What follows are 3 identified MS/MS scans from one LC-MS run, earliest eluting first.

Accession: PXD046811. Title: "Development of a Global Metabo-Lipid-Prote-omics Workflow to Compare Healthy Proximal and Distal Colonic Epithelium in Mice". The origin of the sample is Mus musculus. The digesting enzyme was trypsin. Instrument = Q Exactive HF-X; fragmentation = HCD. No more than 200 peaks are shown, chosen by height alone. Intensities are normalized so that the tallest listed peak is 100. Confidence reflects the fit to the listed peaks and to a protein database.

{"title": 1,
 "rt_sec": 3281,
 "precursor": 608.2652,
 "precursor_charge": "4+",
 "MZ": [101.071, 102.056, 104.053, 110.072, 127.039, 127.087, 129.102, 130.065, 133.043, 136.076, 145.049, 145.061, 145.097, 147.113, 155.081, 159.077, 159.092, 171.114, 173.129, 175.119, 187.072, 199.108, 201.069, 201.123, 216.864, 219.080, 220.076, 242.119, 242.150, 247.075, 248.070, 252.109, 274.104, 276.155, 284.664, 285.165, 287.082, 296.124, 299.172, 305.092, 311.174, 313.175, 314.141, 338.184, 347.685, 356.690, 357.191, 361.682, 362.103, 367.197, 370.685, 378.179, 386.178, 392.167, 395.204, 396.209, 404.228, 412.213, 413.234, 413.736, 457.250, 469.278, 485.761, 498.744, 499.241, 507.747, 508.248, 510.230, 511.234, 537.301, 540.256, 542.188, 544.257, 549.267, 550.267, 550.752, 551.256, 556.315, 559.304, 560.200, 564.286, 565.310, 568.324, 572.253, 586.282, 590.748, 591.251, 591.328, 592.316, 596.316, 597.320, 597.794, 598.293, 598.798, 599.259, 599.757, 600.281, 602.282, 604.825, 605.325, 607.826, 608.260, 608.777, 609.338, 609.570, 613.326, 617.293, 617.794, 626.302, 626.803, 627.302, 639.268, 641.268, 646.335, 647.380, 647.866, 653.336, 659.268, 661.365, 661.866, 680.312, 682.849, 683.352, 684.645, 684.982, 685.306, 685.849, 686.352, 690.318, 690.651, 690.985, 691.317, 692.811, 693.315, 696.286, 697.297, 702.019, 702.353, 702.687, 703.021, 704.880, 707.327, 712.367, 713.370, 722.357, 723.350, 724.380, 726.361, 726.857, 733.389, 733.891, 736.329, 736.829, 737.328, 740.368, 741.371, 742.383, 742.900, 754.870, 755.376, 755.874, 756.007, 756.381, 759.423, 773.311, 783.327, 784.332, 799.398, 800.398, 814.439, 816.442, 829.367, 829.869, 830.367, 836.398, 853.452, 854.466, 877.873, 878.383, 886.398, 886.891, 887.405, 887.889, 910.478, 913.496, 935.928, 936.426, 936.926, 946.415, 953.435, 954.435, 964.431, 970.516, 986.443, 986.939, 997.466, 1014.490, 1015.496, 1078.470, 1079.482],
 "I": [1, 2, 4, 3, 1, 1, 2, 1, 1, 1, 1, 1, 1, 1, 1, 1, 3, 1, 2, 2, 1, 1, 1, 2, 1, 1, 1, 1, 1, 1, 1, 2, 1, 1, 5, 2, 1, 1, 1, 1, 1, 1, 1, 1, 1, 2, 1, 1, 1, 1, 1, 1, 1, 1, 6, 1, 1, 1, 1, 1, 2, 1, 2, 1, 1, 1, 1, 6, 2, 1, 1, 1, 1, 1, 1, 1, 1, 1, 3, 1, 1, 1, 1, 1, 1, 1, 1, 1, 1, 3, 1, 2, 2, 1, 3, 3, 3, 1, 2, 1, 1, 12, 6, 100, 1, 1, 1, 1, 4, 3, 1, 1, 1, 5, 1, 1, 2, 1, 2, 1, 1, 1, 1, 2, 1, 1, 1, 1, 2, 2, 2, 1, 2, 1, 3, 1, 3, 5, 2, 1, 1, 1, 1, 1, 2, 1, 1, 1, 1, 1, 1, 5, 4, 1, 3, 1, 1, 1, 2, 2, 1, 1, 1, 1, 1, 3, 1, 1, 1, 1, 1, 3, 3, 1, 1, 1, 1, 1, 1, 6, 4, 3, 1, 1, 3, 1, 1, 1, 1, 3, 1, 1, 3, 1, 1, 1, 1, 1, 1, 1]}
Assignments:
* 147.11 = y1 +K
* 276.16 = y2 +E
* 564.29 = y4 +C[+57.0215]K
* 692.81 = y10^2
* 736.33 = y11^2 +S
* 829.37 = y12^2 +W
* 886.40 = y13^2 +N
* 935.93 = y14^2 +V
* 986.44 = y15^2 +T
* 690.32 = y16^3 +P
* 247.08 = b2 +MD
* 362.10 = b3 +D
* 560.20 = b5 +PT
* 659.27 = b6 +V
* 773.31 = b7 +N
* 129.10 = y1-H2O
* 130.07 = y2-NH3^2
* 877.87 = y13-NH3^2
* 542.19 = b5-H2O
* 641.27 = b6-H2O
* 219.08 = a2
* 608.26 = p^4
* 102.06 = Imm-E
* 104.05 = Imm-M
* 133.04 = Imm-C(cam)
* 136.08 = Imm-Y
* 159.09 = Imm-W
* 690.65 = y16^3 iso1
* 690.99 = y16^3 iso2
* 691.32 = y16^3 iso3
* 693.32 = y10^2 iso1
* 736.83 = y11^2 iso1
* 737.33 = y11^2 iso2
* 829.87 = y12^2 iso1
* 830.37 = y12^2 iso2
* 936.43 = y14^2 iso1
* 936.93 = y14^2 iso2
* 986.94 = y15^2 iso1
Possible sequences:
  MDDPTVNWSNERYEEC[+57.0215]KEK, secure
Precursor mass error: +2.2 ppm
Observed mass: 2429.032 Da

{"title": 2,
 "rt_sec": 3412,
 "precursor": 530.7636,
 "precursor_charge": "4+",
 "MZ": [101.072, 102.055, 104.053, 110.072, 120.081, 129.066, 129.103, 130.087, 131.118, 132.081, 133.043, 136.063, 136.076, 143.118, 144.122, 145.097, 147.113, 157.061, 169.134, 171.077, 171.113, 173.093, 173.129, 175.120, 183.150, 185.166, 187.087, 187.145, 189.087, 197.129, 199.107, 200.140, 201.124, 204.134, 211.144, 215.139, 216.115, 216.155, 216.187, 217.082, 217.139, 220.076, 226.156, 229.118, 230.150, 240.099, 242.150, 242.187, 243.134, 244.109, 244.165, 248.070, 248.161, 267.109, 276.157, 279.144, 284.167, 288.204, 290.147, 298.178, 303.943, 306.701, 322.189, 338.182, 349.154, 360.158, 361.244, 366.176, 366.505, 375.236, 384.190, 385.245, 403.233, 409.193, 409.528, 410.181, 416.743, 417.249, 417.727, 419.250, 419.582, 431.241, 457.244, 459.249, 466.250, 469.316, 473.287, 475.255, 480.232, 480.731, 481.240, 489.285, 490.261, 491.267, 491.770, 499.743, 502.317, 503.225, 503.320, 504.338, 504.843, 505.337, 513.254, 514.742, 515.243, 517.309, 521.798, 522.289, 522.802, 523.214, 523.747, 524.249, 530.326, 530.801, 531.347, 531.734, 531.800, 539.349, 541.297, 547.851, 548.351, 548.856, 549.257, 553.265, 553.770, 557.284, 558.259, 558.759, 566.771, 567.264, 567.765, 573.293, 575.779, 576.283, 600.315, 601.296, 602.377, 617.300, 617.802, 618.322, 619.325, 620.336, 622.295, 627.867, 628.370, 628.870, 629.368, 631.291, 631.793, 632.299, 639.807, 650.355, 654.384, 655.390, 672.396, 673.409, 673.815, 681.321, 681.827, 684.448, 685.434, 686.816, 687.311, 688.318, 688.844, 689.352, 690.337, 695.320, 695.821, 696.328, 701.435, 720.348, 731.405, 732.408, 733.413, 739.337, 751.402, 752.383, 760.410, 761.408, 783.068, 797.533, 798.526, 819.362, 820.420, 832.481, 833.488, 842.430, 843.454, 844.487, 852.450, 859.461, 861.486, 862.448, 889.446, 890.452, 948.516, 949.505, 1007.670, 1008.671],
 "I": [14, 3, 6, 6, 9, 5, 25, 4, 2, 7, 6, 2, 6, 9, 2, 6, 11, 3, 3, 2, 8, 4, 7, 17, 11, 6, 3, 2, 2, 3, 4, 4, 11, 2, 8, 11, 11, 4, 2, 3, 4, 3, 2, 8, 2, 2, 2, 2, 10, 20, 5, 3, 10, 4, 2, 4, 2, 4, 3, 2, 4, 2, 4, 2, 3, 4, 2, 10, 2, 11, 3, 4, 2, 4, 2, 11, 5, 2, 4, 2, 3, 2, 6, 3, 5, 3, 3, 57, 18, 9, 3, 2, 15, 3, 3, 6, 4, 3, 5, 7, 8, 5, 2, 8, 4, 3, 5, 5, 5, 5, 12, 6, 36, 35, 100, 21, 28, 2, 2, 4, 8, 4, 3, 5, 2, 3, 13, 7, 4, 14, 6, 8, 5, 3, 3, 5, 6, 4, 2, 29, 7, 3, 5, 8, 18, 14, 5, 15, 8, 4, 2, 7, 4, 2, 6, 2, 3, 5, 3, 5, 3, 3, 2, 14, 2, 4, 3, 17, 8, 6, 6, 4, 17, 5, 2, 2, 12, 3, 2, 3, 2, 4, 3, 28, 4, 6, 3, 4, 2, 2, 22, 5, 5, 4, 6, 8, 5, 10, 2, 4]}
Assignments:
* 175.12 = y1 +R
* 288.20 = y2 +L
* 375.24 = y3 +S
* 490.26 = y4 +D
* 618.32 = y5 +Q
* 731.41 = y6 +L
* 859.46 = y7 +Q
* 557.28 = b4
* 279.14 = b4^2
* 480.23 = b8^2
* 523.75 = b9^2 +S
* 567.26 = b10^2 +S
* 631.29 = b11^2 +Q
* 695.32 = b12^2 +Q
* 600.32 = y5-H2O
* 601.30 = y5-NH3
* 842.43 = y7-NH3
* 673.82 = y12-NH3^2
* 514.74 = b9-H2O^2
* 558.26 = b10-H2O^2
* 457.24 = internal-SQQL
* 101.07 = Imm-Q
* 102.06 = Imm-E
* 480.73 = b8^2 iso1
* 491.27 = y4 iso1
* 515.24 = b9-H2O^2 iso1
* 524.25 = b9^2 iso1
* 558.76 = b10-H2O^2 iso1
* 567.77 = b10^2 iso1
* 619.33 = y5 iso1
* 631.79 = b11^2 iso1
* 632.30 = b11^2 iso2
* 695.82 = b12^2 iso1
* 696.33 = b12^2 iso2
* 732.41 = y6 iso1
* 733.41 = y6 iso2
Possible sequences:
  RREDSLSDSSQQLQDSLR, secure
Precursor mass error: -0.0 ppm
Observed mass: 2119.025 Da
Looks chimeric with: GWMDNHFR [z=2] - b2 244.11, y2 322.19, y3 459.25, y4 573.29, y5 688.32, y6 819.36

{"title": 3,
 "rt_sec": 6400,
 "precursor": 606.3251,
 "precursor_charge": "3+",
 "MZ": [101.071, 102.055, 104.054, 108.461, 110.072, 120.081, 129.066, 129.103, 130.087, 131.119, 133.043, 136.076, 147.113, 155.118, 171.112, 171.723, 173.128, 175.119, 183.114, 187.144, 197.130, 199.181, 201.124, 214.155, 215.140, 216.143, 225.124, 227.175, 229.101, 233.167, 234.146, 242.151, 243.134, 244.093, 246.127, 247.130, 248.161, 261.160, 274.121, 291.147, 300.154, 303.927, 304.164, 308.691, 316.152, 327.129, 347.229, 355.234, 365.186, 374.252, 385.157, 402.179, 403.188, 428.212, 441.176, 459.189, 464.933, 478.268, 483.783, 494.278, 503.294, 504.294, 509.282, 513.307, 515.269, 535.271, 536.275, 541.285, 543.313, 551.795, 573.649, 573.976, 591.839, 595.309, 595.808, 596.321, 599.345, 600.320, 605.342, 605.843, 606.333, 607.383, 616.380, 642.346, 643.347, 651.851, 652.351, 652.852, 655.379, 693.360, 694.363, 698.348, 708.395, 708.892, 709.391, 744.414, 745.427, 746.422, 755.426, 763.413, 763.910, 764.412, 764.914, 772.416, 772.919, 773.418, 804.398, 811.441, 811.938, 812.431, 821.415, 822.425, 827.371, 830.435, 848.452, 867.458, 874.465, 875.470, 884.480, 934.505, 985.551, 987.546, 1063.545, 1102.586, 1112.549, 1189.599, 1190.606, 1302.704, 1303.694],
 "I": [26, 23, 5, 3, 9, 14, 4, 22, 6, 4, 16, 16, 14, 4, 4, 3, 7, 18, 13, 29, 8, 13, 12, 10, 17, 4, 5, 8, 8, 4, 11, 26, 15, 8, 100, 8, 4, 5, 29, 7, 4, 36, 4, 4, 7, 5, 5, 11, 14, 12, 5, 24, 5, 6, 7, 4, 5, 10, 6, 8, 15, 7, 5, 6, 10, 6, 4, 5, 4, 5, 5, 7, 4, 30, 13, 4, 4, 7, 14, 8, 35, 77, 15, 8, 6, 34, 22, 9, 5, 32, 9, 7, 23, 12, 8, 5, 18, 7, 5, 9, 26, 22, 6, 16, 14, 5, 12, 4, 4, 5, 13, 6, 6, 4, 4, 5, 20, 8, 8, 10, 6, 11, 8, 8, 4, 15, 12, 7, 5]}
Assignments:
* 175.12 = y1 +R
* 374.25 = y3 +AK
* 503.29 = y4 +E
* 616.38 = y5 +L
* 308.69 = y5^2
* 745.43 = y6 +E
* 874.47 = y7 +E
* 987.55 = y8 +L
* 494.28 = y8^2
* 1102.59 = y9 +D
* 551.80 = y9^2
* 1189.60 = y10 +S
* 595.31 = y10^2
* 1302.70 = y11 +L
* 651.85 = y11^2
* 708.40 = y12^2 +L
* 772.42 = y13^2 +Q
* 274.12 = b2 +C[+57.0215]L
* 402.18 = b3 +Q
* 515.27 = b4 +L
* 599.35 = y5-NH3
* 763.41 = y13-H2O^2
* 763.91 = y13-NH3^2
* 385.16 = b3-NH3
* 698.35 = b6-NH3
* 133.04 = a1
* 246.13 = a2
* 600.32 = p-H2O^3
* 173.13 = internal-LS-CO
* 183.11 = internal-LS-H2O
* 199.18 = internal-LL-CO
* 201.12 = internal-LS
* 214.16 = internal-LQ-CO
* 215.14 = internal-LE-CO
* 225.12 = internal-LE-H2O
* 227.18 = internal-LL
* 242.15 = internal-LQ
* 243.13 = internal-LE
* 316.15 = internal-LSD
* 355.23 = internal-LQL
* 101.07 = Imm-Q
* 102.06 = Imm-E
* 216.14 = internal-LE-CO iso1
* 247.13 = a2 iso1
* 504.29 = y4 iso1
* 595.81 = y10^2 iso1
* 652.35 = y11^2 iso1
* 652.85 = y11^2 iso2
* 708.89 = y12^2 iso1
* 709.39 = y12^2 iso2
* 764.41 = y13-NH3^2 iso1
* 764.91 = y13-NH3^2 iso2
* 772.92 = y13^2 iso1
* 773.42 = y13^2 iso2
* 875.47 = y7 iso1
* 1190.61 = y10 iso1
Possible sequences:
  C[+57.0215]LQLLSDLEELEAKR, probable
Precursor mass error: +7.4 ppm
Observed mass: 1815.953 Da